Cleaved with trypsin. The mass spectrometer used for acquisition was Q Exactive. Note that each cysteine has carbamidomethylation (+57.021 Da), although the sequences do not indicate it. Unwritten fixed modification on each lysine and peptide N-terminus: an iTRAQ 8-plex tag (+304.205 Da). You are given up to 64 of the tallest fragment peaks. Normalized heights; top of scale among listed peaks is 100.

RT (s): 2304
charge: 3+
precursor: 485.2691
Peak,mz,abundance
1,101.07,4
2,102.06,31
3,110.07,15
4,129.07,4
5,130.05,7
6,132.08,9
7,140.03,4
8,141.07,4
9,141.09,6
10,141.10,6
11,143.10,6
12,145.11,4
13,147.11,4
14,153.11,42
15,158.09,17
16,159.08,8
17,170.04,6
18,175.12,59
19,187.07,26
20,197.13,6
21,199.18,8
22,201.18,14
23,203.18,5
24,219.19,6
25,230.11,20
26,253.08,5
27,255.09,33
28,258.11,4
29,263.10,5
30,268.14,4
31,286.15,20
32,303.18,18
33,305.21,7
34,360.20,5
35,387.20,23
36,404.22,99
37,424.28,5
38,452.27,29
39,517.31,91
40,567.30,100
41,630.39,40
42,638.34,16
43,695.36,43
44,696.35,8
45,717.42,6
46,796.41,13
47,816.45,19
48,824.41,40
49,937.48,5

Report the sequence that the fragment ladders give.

The precursor ion at m/z 485.2691 carries charge 3+, so its neutral mass is 1452.785 Da.

Starting from water plus a proton (19.018), the y series reads from the C-terminus:
y1 175.12: +156.10 = R
y2 303.18: +128.06 = Q
y3 404.22: +101.04 = T
y4 517.31: +113.09 = L/I
y5 630.39: +113.08 = L/I
y ion 816.45: +186.06 = a gap (could be W, or A + D, or E + G, in either order)
Remainder from the last y ion to MH+: 637.34 = a gap (could be F + W, after taking off the terminal +304.21, in either order)

b ladder as read from the N-terminus, with a proton (1.007) as the base:
b1 452.27: +451.26 = F with the terminal +304.21
b2 567.30: +115.03 = D
b3 638.34: +71.04 = A
b4 695.36: +57.02 = G
b5 824.41: +129.05 = E
b6 937.48: +113.07 = L/I

The spectrum matches FDAGELITQR, whose calculated mass is 1452.788 Da. These steps cannot tell L from I.

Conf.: 99%
Ion assignments: b2 (567.30) | y3 (404.22) | y4 (517.31) | y1 (175.12) | b4 (695.36) | y5 (630.39) | b5 (824.41) | imm. E (102.06) | b1 (452.27) | int(DA) (187.07) | y3-NH3 (387.20) | int(TQ) (230.11) | y2-NH3 (286.15) | y7 (816.45) | y2 (303.18) | y1-NH3 (158.09) | b3 (638.34) | a5 (796.41) | int(DA-CO) (159.08) | a1 (424.28) | b6 (937.48) | int(AGE) (258.11) | imm. Q (101.07) | int(AG) (129.07)